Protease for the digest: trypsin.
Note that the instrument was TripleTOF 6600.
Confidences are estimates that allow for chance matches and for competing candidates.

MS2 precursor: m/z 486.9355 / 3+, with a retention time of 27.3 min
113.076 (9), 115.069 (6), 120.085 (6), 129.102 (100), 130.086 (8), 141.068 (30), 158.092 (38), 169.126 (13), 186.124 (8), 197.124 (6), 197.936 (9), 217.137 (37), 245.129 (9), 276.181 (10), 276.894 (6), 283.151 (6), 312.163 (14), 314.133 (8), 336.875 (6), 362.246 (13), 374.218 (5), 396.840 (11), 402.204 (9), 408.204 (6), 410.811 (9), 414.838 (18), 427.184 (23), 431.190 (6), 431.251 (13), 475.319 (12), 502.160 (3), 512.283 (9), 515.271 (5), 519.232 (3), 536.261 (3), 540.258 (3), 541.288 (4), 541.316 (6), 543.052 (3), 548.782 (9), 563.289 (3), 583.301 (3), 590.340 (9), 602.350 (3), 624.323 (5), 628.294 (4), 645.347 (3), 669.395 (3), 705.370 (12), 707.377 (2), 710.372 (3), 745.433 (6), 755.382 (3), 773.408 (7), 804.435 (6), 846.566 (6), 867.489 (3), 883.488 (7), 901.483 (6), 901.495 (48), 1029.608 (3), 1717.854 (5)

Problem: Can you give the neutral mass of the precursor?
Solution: Multiplying (m/z − 1.00728) by 3 gives a neutral mass of 1457.785 Da.

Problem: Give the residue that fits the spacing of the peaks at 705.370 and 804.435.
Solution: Between the peaks lies a gap of 99.065, matching valine (V), for which the residue mass is 99.068.

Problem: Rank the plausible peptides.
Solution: {"NAPFKPVDDISKK": "very strong, 99%"}

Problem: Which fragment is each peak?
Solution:
362.25 → y3 +SKK
475.32 → y4 +I
590.34 → y5 +D
705.37 → y6 +D
804.44 → y7 +V
901.50 → y8 +P
1029.61 → y9 +K
129.10 → y1-H2O
130.09 → y1-NH3
883.49 → y8-H2O
541.29 → b5-NH3
158.09 → a2
540.26 → int. PVDDI

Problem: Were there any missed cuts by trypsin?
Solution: Total missed: 1 (after K12).

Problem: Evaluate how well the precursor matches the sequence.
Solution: Calculated m/z 486.9366 implies an error of -2.2 ppm.

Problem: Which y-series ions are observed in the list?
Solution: y3, y4, y5, y6, y7, y8 and y9.

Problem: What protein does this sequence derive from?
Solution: Acetyl-CoA hydrolase (Cgl2569, Q8NMK4), residues 238 to 250.